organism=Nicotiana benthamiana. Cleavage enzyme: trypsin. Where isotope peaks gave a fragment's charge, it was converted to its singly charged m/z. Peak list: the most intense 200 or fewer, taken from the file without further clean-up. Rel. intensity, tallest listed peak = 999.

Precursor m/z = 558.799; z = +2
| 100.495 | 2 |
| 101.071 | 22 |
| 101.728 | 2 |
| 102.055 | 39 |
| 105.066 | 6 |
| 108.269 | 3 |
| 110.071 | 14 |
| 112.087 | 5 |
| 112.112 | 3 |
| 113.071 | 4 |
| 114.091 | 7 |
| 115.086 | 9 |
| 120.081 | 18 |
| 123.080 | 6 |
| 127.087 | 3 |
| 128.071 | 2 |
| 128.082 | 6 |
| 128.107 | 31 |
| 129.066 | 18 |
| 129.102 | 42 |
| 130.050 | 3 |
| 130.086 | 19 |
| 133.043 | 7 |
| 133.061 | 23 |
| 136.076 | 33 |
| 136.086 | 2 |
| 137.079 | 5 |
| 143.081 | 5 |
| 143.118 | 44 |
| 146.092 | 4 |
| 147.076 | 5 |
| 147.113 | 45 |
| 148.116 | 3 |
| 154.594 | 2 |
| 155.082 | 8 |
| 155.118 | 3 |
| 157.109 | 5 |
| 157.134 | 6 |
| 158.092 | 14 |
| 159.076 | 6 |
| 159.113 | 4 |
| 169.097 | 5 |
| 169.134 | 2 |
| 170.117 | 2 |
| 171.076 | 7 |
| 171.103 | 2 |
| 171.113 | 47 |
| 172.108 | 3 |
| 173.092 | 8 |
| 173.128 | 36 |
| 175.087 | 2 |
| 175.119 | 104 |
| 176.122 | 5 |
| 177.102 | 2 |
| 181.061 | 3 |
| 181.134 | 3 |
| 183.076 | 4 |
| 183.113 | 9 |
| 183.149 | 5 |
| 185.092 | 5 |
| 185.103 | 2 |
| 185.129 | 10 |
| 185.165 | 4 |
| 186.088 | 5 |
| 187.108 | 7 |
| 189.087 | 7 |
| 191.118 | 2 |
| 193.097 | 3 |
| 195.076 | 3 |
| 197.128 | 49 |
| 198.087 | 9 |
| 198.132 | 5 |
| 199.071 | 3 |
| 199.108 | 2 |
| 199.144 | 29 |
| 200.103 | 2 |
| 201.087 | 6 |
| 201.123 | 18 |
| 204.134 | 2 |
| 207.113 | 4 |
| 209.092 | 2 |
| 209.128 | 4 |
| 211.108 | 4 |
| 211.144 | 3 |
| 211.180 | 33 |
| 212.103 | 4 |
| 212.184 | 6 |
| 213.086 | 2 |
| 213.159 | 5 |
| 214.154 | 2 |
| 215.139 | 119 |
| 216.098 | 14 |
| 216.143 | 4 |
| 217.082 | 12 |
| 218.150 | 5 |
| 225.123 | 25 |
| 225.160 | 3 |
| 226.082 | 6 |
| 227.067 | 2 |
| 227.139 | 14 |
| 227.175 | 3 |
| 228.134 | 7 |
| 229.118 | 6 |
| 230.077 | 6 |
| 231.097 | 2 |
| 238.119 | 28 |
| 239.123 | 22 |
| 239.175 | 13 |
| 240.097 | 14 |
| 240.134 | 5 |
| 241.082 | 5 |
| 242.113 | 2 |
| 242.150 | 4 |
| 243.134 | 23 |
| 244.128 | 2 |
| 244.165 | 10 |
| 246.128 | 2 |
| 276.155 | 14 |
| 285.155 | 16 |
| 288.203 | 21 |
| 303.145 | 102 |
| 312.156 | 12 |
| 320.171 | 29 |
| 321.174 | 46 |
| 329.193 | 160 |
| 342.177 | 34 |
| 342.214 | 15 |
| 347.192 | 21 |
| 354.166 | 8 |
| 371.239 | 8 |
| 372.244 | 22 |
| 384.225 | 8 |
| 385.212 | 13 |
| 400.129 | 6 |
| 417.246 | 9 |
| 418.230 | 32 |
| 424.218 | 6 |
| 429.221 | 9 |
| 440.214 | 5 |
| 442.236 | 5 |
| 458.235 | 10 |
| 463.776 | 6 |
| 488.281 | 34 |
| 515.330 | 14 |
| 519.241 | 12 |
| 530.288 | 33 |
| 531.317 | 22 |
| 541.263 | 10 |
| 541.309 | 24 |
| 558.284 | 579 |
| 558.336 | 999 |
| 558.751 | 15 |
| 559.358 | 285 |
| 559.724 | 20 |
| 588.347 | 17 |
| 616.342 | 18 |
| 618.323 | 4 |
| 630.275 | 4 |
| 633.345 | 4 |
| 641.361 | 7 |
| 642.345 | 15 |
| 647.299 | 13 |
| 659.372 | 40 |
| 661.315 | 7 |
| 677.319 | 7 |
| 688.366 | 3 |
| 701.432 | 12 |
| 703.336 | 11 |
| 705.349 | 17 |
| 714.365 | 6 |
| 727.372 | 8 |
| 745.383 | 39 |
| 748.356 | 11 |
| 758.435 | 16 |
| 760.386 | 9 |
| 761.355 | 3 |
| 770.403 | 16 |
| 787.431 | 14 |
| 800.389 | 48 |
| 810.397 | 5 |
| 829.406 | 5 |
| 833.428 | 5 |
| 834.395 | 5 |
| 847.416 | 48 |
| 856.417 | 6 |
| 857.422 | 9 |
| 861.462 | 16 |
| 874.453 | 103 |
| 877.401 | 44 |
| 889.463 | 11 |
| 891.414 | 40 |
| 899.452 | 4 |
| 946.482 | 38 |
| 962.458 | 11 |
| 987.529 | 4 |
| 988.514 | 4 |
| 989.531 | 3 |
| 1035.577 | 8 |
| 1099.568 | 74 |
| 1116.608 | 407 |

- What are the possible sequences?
  ELSQQLAAEK
Estimated confidence: near certain, 99%

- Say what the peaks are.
  101.071	immonium Q
102.055	a1
129.102	y1-18
130.086	y1-17
147.113	y1
148.116	y1 iso1
215.139	a2
216.143	a2 iso1
225.123	b2-18
243.134	b2
276.155	y2
312.156	b3-18
347.192	y3
384.225	internal QLAA
385.212	y7-18(2+)
418.230	y4
429.221	y8-17(2+)
440.214	b4-18
531.317	y5
641.361	y6-18
642.345	y6-17
659.372	y6
770.403	b7
787.431	y7

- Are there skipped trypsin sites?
  Missed sites: 0.

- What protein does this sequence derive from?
  Uncharacterized protein LOC104215892 (LOC104215892, A0A1U7V7M2, Nicotiana sylvestris), residues 331 to 340 (other genes whose proteins hold it: 2).

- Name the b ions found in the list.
  b2 and b7.

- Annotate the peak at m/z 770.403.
  The peak at m/z 770.403 is b7: the first 7 residues (ELSQQLA), charge 1+.